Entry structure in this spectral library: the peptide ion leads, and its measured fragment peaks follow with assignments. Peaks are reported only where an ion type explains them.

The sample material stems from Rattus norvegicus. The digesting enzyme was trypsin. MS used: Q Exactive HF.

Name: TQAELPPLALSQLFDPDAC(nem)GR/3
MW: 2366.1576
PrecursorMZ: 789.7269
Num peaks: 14
175.119 50 y1+
230.113 65 b2+
301.149 26 b3+
308.196 28 LPP internal
379.232 24 PPLA internal
531.231 72 y4+
543.274 36 b5+
640.322 26 b6+
850.465 25 b8+
858.338 43 y7+
912.946 37 y16++
921.503 68 b9+
1005.406 100 y8+
1118.489 41 y9+
Confidence in the match: 99%

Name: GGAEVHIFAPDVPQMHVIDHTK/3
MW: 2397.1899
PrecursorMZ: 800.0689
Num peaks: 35
186.087 14 b3+
213.087 58 PD internal
223.155 27 HI-CO internal
226.118 46 PQ internal
237.135 18 VH internal
248.159 30 y2+
251.149 26 HI internal
312.154 26 PDV internal
315.128 28 b4+
367.209 17 y3-H2O+
385.219 39 y3+
469.254 16 HIFA internal
497.285 19 VHIF internal
500.242 21 y4+
523.263 30 a6+
551.255 79 b6+
593.285 20 PQMHV internal
594.300 31 y10-H2O++
603.305 83 y10++
613.329 32 y5+
636.343 32 a7+
643.834 15 y11-H2O++
652.840 46 y11++
664.340 100 b7+
712.400 33 y6+
758.881 32 y13++
794.403 23 y14++
811.406 44 b8+
849.454 42 y7+
882.444 100 b9+
980.489 33 y8+
1094.525 58 b11+
1187.598 22 y10-H2O+
1193.592 53 b12+
1205.605 79 y10+
Confidence in the match: 99%

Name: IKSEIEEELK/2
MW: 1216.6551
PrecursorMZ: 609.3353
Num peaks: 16
86.097 25 immonium L/I
102.055 5 immonium E
129.102 100 y1-H2O+
130.086 6 y1-NH3+
147.113 14 y1+
242.186 6 b2+
260.197 6 y2+
389.240 3 y3+
518.281 3 y4+
552.790 7 y9++
600.329 3 p-H2O++
600.832 3 p-H2O++ isotope
647.318 3 y5+
760.412 3 y6+
889.463 3 y7+
976.480 26 y8+
Confidence in the match: 99%

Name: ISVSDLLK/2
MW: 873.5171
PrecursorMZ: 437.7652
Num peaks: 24
72.081 15 immonium V
84.081 5 immonium K-NH3
86.097 100 immonium L/I
129.102 5 y1-H2O+
130.086 2 y1-NH3+
147.112 6 y1+
159.112 3 SV-CO internal
173.128 11 a2+
187.106 4 SV internal
201.123 8 b2+
227.174 2 LL internal
260.195 7 y2+
302.132 3 VSD internal
316.148 5 SDL internal
373.279 4 y3+
387.222 2 b4+
389.164 5 SVSD internal
415.216 2 VSDL internal
429.234 2 SDLL internal
484.239 3 b5-H2O+
502.249 4 b5+
575.338 7 y5+
674.408 7 y6+
761.445 9 y7+
Confidence in the match: 99%

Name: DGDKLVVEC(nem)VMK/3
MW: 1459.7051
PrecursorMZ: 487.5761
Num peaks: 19
102.055 34 immonium E
104.053 25 immonium M
129.102 100 y1-H2O+
130.086 23 y1-NH3+
147.113 51 y1+
260.143 10 y2-H2O+
278.153 54 y2+
377.221 16 y3+
398.165 9 b4-H2O+
416.176 30 b4+
439.163 10 VEC(nem)-H2O internal
457.172 31 VEC(nem) internal
511.251 36 b5-H2O+
529.261 59 b5+
600.336 15 a6+
605.279 30 y4+
628.329 62 b6+
734.320 48 y5+
833.386 22 y6+
Confidence in the match: 99%

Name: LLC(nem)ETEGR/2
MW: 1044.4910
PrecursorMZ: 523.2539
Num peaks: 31
84.045 2 immonium E-H2O
86.097 100 immonium L/I
102.055 2 immonium E
112.087 2 immonium R-NH3
129.113 1 immonium R
158.092 3 y1-NH3+
175.119 11 y1+
199.180 60 a2+
215.113 1 y2-NH3+
227.175 12 b2+
231.098 1 ET internal
232.140 14 y2+
314.152 3 LC(nem)-CO internal
330.111 5 C(nem)E-CO internal
342.147 1 LC(nem) internal
358.106 5 C(nem)E internal
361.183 4 y3+
401.163 2 y6-H2O++
401.657 3 y6-NH3++
410.168 4 y6++
441.145 1 C(nem)ET-H2O internal
445.205 1 y4-NH3+
455.233 1 b3+
459.154 2 C(nem)ET internal
462.230 17 y4+
573.262 3 y5-H2O+
591.273 14 y5+
801.321 2 y6-H2O+
802.310 2 y6-NH3+
819.330 64 y6+
932.415 13 y7+
Confidence in the match: 99%